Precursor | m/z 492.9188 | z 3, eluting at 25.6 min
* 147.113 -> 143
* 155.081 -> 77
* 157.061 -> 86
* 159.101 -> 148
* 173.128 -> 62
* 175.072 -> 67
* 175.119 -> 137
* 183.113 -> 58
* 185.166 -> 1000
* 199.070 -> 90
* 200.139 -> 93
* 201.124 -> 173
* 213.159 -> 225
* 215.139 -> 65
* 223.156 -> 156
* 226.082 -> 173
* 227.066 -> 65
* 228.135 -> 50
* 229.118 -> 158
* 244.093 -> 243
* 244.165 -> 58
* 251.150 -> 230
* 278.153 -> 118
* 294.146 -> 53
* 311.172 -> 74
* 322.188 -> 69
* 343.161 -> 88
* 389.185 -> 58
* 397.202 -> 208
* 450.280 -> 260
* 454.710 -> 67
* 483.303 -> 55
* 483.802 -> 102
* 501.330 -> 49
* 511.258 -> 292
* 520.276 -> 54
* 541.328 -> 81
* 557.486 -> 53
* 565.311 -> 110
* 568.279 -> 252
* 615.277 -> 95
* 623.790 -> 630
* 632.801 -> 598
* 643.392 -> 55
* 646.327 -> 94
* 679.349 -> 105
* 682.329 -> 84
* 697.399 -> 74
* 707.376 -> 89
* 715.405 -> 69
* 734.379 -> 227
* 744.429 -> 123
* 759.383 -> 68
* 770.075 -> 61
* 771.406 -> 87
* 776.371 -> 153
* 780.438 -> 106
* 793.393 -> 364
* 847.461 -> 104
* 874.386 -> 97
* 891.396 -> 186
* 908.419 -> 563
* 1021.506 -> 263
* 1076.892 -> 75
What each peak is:
y1: 147.113
y3: 450.280
y4: 565.311
y5: 679.349
y6: 793.393
y6(2+): 397.202
y7: 908.419
y7(2+): 454.710
y8: 1021.506
y8(2+): 511.258
y9(2+): 568.279
y10(2+): 632.801
y11(2+): 682.329
b2: 213.159
y6-NH3: 776.371
y7-NH3: 891.396
y10-H2O(2+): 623.790
a2: 185.166
internal NL-CO: 200.139
internal VE-CO: 201.124
internal EN-H2O: 226.082
internal NL: 228.135
internal VE: 229.118
internal EN: 244.093
internal VEN: 343.161
Plausible peptides: {"LVENLDNNDFRK": "99%"}
Theoretical neutral mass: 1475.7369 Da
Mass error: -1.5 ppm
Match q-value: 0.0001
Neutral mass: 1475.735 Da
Order not fixed by the main ion series: F10-R11

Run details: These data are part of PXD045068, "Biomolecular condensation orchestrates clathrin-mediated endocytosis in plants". The sample was sourced from Arabidopsis thaliana. Experimental condition: strain: PSB-D; material: cell suspension culture. The peptides come from proteins digested with trypsin. Data acquired on Q Exactive.